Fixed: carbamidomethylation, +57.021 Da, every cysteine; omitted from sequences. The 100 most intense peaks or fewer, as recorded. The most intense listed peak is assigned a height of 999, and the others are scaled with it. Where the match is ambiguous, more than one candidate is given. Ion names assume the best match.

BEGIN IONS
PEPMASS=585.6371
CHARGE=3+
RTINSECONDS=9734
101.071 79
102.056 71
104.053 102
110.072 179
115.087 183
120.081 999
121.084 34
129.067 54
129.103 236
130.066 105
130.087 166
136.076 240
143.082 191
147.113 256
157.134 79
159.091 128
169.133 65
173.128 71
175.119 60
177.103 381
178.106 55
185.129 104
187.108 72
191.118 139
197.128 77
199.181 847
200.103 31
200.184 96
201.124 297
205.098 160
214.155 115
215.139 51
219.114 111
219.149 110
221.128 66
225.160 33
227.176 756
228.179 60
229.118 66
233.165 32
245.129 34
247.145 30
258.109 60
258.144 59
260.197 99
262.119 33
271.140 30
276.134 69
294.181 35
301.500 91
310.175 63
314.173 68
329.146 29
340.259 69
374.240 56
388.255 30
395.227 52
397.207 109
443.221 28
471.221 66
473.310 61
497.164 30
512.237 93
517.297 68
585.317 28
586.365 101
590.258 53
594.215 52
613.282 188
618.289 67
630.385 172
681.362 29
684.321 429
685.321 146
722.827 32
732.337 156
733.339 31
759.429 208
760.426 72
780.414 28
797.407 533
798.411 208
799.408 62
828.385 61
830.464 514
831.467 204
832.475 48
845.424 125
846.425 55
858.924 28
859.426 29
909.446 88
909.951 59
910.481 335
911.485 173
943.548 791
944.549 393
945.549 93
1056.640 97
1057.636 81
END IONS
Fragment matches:
  147.113 y(1)
  310.175 y(2)
  397.207 y(3)
  512.237 y(4)
  613.282 y(5)
  684.321 y(6)
  797.407 y(7)
  910.481 y(8)
  143.082 b(2)
  271.140 b(4)
  471.221 b(6)
  618.289 b(7)
  732.337 b(8)
  845.424 b(9)
  129.103 y(1)-H2O
  130.087 y(1)-NH3
  828.385 b(9)-NH3
  115.087 a(2)
  200.103 internal AAG
  258.109 internal GAE
  329.146 internal AGAE
  340.259 internal ILL
  102.056 immonium E
  120.081 immonium F
  136.076 immonium Y
  121.084 immonium F M+1
  685.321 y(6) M+1
  733.339 b(8) M+1
  798.411 y(7) M+1
  799.408 y(7) M+2
  846.425 b(9) M+1
  911.485 y(8) M+1
ID: AAAGAEFNILLATDSYK 99%
Modifications: none; Chemical formula: C79H123N19O26; Calculated mass: 1753.8887 Da; Precursor error: +0.5 ppm; Share of listed intensity explained: 39%; Cleavages seen: 13 of 16; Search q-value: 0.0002; Measured neutral mass: 1753.889 Da; Peptide ends: one end was not made by the enzyme; Residues whose order the peaks leave open: A3-G4, A5-E6

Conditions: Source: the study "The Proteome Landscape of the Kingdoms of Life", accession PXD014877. Sample conditions: organism: Gallus gallus; fraction: high-pH fraction 7. For digestion, trypsin was used. The fragmentation method was HCD, and the measurements were made on Q Exactive.